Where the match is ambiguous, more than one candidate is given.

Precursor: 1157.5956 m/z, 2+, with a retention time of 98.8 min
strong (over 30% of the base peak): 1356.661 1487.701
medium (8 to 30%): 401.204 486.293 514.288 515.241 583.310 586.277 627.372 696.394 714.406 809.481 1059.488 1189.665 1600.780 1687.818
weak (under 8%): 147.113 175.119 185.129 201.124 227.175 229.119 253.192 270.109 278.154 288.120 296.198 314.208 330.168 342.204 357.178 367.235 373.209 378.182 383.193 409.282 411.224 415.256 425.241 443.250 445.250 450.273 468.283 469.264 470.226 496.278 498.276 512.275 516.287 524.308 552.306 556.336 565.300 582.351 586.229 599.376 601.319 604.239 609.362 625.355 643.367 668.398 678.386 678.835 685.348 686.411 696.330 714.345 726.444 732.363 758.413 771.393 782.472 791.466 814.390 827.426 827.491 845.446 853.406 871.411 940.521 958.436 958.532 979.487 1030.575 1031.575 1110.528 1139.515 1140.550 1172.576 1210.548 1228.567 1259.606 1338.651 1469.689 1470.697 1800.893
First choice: LATDLLSLMPSLTSGEVAHC(cam)AK (almost certain, 99%)
Modifications: carbamidomethylation on C20; Theoretical neutral mass: 2313.1709 Da; Precursor mass error: +2.5 ppm; Intensity explained: 72%; Organism: Homo sapiens; Neutral mass: 2313.177 Da; Stretches of unproven order: L1-A2, T3-D4, C20-A21
Labelled peaks: 1356.661 y13 | 1487.701 y14 | 696.394 b7-H2O | 514.288 b5 | 401.204 b4 | 1687.818 y16 | 515.241 y4 | 586.277 y5 | 1059.488 y10 | 714.406 b7 | 1600.780 y15 | 486.293 a5 | 809.481 b8-H2O | 627.372 b6 | 496.278 b5-H2O | 871.411 y8 | 958.436 y9 | 330.168 TDL internal | 185.129 b2 | 1800.893 y17 | 378.182 y3 | 940.521 b9-H2O | 827.491 b8 | 685.348 y6 | 443.250 TDLL internal | 609.362 b6-H2O | 1338.651 y13-H2O | 296.198 LLS-H2O internal | 342.204 DLL internal | 227.175 LL internal | 1259.606 y12 | 1172.576 y11 | 958.532 b9 | 599.376 a6 | 314.208 LLS internal | 383.193 b4-H2O | 229.119 DL internal | 373.209 a4 | 678.835 y13^2 | 201.124 y2-NH3 | 814.390 y7 | 357.178 GEVA internal | 1469.689 y14-H2O | 686.411 a7 | 445.250 LSLM internal | 288.120 ATD internal | 853.406 y8-H2O | 270.109 ATD-H2O internal | 147.113 y1

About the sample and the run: Sample origin: Homo sapiens. Sample conditions: material: bladder tissue; method: LC-MS/MS, Q Exactive HF. The digest was prepared with trypsin. The technique used to fragment the peptides was HCD.